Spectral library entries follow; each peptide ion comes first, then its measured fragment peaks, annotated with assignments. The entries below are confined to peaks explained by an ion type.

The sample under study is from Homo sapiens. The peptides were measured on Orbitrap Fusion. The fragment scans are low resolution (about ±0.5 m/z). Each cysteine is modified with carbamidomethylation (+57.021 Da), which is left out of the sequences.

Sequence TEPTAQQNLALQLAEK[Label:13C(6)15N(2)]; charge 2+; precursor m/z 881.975
155.10 = 233 <y1>
203.11 = 293 <a2>
231.09 = 263 <b2>
266.12 = 158 <y2-H2O>
284.15 = 230 <y2>
328.23 = 96 <b3>
355.20 = 389 <y3>
468.24 = 357 <y4>
482.26 = 101 <b5-H2O>
579.40 = 131 <y5-NH3>
596.40 = 262 <y5>
709.50 = 370 <y6>
710.45 = 134 <y6 13C>
739.34 = 94 <b7-NH3>
767.13 = 999 <y14²⁺>
780.47 = 533 <y7>
781.52 = 179 <y7 13C>
893.55 = 250 <y8>
894.57 = 104 <y8 13C>
1007.58 = 456 <y9>
1008.57 = 213 <y9 13C>
1118.59 = 220 <y10-NH3>
1135.66 = 369 <y10>
1136.60 = 308 <y10 13C>
1246.68 = 206 <y11-NH3>
1247.71 = 106 <y11-NH3 13C>
1263.67 = 297 <y11>
1264.72 = 216 <y11 13C>
1334.66 = 397 <y12>
1335.68 = 200 <y12 13C>
1435.77 = 128 <y13>
1436.80 = 85 <y13 13C>
1532.78 = 133 <y14>
1533.87 = 117 <y14 13C>
How sure: 99%

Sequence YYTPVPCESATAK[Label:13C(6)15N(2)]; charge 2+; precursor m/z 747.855
155.07 = 81 <y1>
299.14 = 618 <a2>
327.06 = 314 <b2>
400.16 = 50 <a3>
428.18 = 127 <b3>
436.26 = 302 <y8²⁺>
485.35 = 103 <y5>
507.29 = 79 <b4-H2O>
614.23 = 65 <y6>
774.28 = 71 <y7>
871.35 = 999 <y8>
872.30 = 427 <y8 13C>
970.44 = 68 <y9>
971.40 = 53 <y9 13C>
1067.47 = 392 <y10>
1068.46 = 197 <y10 13C>
1168.55 = 101 <y11>
1169.51 = 58 <y11 13C>
How sure: 99%

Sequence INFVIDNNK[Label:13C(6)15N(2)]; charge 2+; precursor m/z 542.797
120.04 = 424 <imm(F)>
137.07 = 314 <y1-H2O>
155.02 = 118 <y1>
200.14 = 166 <a2>
211.06 = 271 <b2-NH3>
228.10 = 973 <b2>
252.13 = 128 <y2-NH3>
269.15 = 205 <y2>
366.20 = 124 <y3-NH3>
375.16 = 246 <b3>
376.16 = 89 <b3 13C>
383.17 = 427 <y3>
384.16 = 93 <y3 13C>
429.24 = 245 <y7²⁺>
446.21 = 107 <a4>
474.25 = 92 <b4>
481.21 = 177 <y4-NH3>
498.23 = 486 <y4>
611.30 = 999 <y5>
612.30 = 209 <y5 13C>
710.41 = 534 <y6>
711.39 = 156 <y6 13C>
857.45 = 423 <y7>
858.39 = 223 <y7 13C>
971.44 = 197 <y8>
972.43 = 150 <y8 13C>
How sure: 99%

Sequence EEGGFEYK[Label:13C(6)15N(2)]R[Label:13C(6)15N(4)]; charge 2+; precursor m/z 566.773
120.13 = 775 <imm(F)>
136.07 = 275 <imm(Y)>
167.06 = 156 <y1-H2O>
185.10 = 673 <y1>
231.07 = 427 <a2>
241.08 = 383 <b2-H2O>
259.09 = 110 <b2>
298.12 = 242 <b3-H2O>
321.18 = 196 <y2>
355.07 = 209 <b4-H2O>
380.82 = 201 <y5²⁺>
409.43 = 272 <y6²⁺>
437.68 = 353 <y7²⁺>
466.28 = 120 <y3-H2O>
484.27 = 694 <y3>
502.23 = 155 <y8²⁺ or b5-H2O>
557.88 = 722 <p-H2O²⁺>
613.41 = 681 <y4>
614.41 = 107 <y4 13C>
760.38 = 210 <y5>
817.36 = 201 <y6>
856.42 = 135 <y7-H2O>
874.43 = 999 <y7>
875.44 = 399 <y7 13C>
1003.45 = 113 <y8>
How sure: 99%